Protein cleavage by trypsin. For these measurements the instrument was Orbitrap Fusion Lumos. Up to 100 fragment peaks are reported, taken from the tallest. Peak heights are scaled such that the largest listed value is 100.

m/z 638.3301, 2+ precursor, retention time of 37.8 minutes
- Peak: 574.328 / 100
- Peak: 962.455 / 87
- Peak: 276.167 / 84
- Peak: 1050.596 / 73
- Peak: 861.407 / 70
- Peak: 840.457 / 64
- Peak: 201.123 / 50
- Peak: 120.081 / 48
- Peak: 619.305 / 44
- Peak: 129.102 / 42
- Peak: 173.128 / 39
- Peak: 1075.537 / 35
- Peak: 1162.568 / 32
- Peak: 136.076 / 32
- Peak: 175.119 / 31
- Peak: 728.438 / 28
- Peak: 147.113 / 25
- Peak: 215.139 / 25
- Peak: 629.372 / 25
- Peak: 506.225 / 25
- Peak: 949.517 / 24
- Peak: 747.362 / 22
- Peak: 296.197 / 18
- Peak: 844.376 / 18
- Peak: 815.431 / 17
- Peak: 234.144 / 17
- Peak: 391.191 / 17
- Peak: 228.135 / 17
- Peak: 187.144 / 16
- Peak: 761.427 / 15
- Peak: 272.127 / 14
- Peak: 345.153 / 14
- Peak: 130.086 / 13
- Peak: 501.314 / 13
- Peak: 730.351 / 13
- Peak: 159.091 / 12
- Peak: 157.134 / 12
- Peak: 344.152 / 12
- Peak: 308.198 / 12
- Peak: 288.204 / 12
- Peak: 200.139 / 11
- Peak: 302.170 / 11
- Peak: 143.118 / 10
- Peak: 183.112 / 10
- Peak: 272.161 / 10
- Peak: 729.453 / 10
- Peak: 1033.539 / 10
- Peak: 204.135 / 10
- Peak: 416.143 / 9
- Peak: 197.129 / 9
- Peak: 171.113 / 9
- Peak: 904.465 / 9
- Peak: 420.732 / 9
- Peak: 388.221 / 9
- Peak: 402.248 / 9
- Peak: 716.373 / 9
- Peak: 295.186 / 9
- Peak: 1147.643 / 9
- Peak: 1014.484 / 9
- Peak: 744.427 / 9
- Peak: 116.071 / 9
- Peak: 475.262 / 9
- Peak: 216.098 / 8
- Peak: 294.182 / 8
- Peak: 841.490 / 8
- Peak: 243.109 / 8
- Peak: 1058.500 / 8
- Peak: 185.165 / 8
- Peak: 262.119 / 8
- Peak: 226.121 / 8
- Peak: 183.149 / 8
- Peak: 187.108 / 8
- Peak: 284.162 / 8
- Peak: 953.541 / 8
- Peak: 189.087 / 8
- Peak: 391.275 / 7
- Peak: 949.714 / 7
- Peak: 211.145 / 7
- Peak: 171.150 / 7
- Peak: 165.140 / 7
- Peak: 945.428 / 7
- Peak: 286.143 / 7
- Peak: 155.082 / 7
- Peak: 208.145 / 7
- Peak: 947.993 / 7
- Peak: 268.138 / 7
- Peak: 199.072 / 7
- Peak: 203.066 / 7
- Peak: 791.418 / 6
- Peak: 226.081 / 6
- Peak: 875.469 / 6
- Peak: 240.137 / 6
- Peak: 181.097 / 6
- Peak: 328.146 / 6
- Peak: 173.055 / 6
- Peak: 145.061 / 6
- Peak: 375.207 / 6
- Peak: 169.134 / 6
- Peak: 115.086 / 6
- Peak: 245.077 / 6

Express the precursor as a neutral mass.
The calculation (m/z − 1.00728) × 2 returns 1274.646 Da.

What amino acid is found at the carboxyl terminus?
Arginine, R.

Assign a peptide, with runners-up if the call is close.
LSLTNQLDDTR, 99%

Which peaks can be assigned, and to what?
* 175.12 = y1
* 276.17 = y2
* 391.19 = y3
* 506.23 = y4
* 619.31 = y5
* 747.36 = y6
* 861.41 = y7
* 962.46 = y8
* 1075.54 = y9
* 1162.57 = y10
* 201.12 = b2
* 844.38 = y7-NH3
* 945.43 = y8-NH3
* 183.11 = b2-H2O
* 296.20 = b3-H2O
* 173.13 = a2
* 284.16 = SLT-H2O internal
* 302.17 = SLT internal